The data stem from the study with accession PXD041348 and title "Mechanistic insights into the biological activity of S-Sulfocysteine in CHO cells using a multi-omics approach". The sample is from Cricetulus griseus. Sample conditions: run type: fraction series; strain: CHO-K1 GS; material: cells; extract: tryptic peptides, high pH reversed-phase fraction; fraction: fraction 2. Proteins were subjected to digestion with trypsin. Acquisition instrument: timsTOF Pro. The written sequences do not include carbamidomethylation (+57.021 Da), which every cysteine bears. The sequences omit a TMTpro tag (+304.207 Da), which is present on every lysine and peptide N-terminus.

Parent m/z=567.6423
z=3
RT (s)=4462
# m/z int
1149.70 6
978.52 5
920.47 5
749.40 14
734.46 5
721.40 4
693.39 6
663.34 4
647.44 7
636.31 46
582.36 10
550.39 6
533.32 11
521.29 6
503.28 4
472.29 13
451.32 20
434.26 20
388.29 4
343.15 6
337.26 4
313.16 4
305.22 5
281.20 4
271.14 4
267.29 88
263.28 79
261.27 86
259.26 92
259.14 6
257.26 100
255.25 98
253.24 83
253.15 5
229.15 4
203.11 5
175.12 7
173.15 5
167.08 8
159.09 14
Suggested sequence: ESDLNGAQMK
Estimated confidence: 0.90
Mods: only the fixed ones; Chemical formula: C59[13C]14H123N15[15N]4O24S; Theoretical neutral mass: 1699.9060 Da; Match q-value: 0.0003; Observed mass: 1699.905 Da; Order taken from the database: N5-G6, A7-Q8
Peaks accounted for: 305.22 is cleaved tag, 434.26 is b1, 451.32 is y1, 503.28 is b2-H2O, 521.29 is b2, 582.36 is y2, 636.31 is b3, 693.39 is y3-NH3, 721.40 is a4, 749.40 is b4, 920.47 is b6